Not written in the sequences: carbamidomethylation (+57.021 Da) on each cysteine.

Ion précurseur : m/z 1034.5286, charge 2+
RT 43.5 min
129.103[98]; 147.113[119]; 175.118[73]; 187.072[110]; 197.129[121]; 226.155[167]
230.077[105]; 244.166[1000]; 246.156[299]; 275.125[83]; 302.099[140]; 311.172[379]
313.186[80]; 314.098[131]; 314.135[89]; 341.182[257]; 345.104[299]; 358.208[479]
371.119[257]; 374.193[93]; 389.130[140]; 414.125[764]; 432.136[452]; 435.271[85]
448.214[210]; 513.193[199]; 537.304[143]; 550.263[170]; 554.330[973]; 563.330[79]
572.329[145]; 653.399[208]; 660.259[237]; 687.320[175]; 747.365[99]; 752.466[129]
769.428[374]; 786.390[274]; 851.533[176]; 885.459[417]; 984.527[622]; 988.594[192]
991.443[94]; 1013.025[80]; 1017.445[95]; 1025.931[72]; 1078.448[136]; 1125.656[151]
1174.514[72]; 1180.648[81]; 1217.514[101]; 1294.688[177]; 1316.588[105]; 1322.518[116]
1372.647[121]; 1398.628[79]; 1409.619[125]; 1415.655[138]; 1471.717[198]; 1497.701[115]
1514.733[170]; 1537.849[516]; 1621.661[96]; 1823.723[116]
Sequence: [+43.0058]-GEDSVPDTVHHVVVPVNPK - firm
PTMs: carbamylation on the N-terminus
Calculated mass: 2067.0385 Da
Backbone bonds with an ion: 13 of 18
Neutral mass: 2067.043 Da
Interpreted peaks: 129.10 y1-H2O; 147.11 y1; 197.13 VP internal; 226.16 y2-H2O; 230.08 b2; 244.17 y2; 275.13 HH internal; 311.17 PVN internal; 314.14 PDT internal; 341.18 y3-NH3; 345.10 b3; 358.21 y3; 374.19 VHH internal; 414.13 b4-H2O; 432.14 b4; 435.27 HVVV internal; 513.19 b5-H2O; 537.30 y5-NH3; 550.26 PDTVH internal; 554.33 y5; 563.33 y10++; 653.40 y6; 687.32 PDTVHH internal; 752.47 y7; 769.43 y14++; 851.53 y8; 988.59 y9; 1125.66 y10; 1217.51 b11; 1316.59 b12; 1415.66 b13; 1514.73 b14; 1537.85 y14

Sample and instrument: Organism: Homo sapiens. Sample details: clinical group: histologically normal; time: adult; material: CD4+ T cells; extract: basic reversed-phase peptide fractionation; method: basic reversed-phase fractionation, LTQ Orbitrap Elite; fraction: 02. Enzyme used for proteolysis: trypsin. Method used for fragmentation: HCD.